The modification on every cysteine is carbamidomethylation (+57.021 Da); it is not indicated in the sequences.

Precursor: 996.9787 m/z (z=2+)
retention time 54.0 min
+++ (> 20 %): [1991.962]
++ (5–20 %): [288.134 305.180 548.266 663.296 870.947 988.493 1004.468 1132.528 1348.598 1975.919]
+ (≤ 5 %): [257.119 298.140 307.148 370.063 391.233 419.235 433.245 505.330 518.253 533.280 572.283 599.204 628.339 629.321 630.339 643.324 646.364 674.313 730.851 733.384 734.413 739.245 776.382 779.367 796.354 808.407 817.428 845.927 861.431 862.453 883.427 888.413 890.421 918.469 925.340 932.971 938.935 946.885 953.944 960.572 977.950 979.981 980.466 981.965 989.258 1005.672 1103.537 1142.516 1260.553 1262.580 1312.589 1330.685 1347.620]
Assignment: GTFINISQQNNLDDQSAK - very strong
Modified residues: none; Molecular formula: C83H133N25O32; Theoretical neutral mass: 1991.9548 Da; Error: -6.0 ppm; Bond coverage: 12 of 17; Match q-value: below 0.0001; Source protein: DUF4350 domain-containing protein (SAMN05444388_10632, A0A1M5PTY6); Residues: 91-108; Taxon: Flavobacterium johnsoniae; Stretches of unproven order: G1-I4, S16-K18
What each peak is: 288.134 b3-H2O, 305.180 y3, 391.233 a4, 419.235 b4, 433.245 y4, 533.280 b5, 548.266 y5, 628.339 b6-H2O, 629.321 b6-NH3, 646.364 b6, 663.296 y6, 674.313 y12^2+, 730.851 y13^2+, 733.384 b7, 776.382 y7, 779.367 y14-NH3^2+, 861.431 b8, 890.421 y8, 1004.468 y9, 1103.537 b10, 1132.528 y10, 1330.685 b12, 1347.620 y12

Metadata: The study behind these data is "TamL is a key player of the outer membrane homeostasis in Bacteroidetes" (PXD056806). In terms of species, the sample is from Flavobacterium johnsoniae. The sample: medium: CYE medium. Peptides were generated by digestion with trypsin. Source instrument: timsTOF Pro.